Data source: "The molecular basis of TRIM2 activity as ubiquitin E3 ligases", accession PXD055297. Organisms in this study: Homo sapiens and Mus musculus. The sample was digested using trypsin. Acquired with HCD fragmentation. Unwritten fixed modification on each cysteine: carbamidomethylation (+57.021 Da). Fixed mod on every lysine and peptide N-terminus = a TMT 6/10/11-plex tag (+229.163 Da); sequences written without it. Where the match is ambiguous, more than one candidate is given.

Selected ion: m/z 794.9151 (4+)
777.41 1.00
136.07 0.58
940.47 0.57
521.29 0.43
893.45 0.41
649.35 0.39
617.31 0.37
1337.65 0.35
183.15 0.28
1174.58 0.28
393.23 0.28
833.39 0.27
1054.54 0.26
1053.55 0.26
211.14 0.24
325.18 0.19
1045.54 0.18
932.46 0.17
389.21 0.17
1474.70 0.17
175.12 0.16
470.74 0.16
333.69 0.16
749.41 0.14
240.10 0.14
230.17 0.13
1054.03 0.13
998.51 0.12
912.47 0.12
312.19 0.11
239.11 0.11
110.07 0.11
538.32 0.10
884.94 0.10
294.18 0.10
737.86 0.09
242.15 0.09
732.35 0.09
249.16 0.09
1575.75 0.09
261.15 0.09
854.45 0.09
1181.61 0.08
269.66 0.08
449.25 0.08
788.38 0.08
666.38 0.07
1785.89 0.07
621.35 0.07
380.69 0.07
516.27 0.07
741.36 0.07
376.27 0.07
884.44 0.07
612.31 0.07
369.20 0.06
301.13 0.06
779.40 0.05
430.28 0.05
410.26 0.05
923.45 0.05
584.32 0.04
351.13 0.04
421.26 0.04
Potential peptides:
1) YQQQYLQPLPLTHYELVTDTFGHR, probability 99%
Formula: C144[13C]4H219N36[15N]O41 | Calculated monoisotopic mass: 3175.6294 Da | Backbone bonds with an ion: 20 of 23 | Source protein: RNA-binding protein 15 (Rbm15, Q0VBL3) | Order not shown by the fragments: P8-L9, P10-L11, G22-H23
Interpreted peaks: 777.41 b4; 136.07 imm(Y); 940.47 b5; 521.29 b2; 893.45 y15++; 649.35 b3; 617.31 y5; 1337.65 y11; 183.15 int(PL-CO); 1174.58 y10; 393.23 b1; 833.39 y7; 1054.54 y18-NH3++ isotope; 1053.55 b6; 211.14 int(PL); 1045.54 y9; 932.46 y8; 1474.70 y12; 175.12 y1; 749.41 a4; 230.17 whole tag; 1054.03 y18-NH3++; 998.51 y17++; 912.47 a5; 312.19 int(PLT); 239.11 int(TH); 110.07 imm(H); 884.94 y15-H2O++ isotope; 294.18 int(PLT-H2O); 737.86 y12++; 242.15 int(LQ); 732.35 y6; 1575.75 y13; 1181.61 b7; 449.25 int(PLTH); 788.38 y13++; 1785.89 y15; 621.35 a3; 516.27 y4; 741.36 int(PLTHYE); 884.44 y15-H2O++; 612.31 int(PLTHY); 369.20 y3; 301.13 int(HY); 923.45 b5-NH3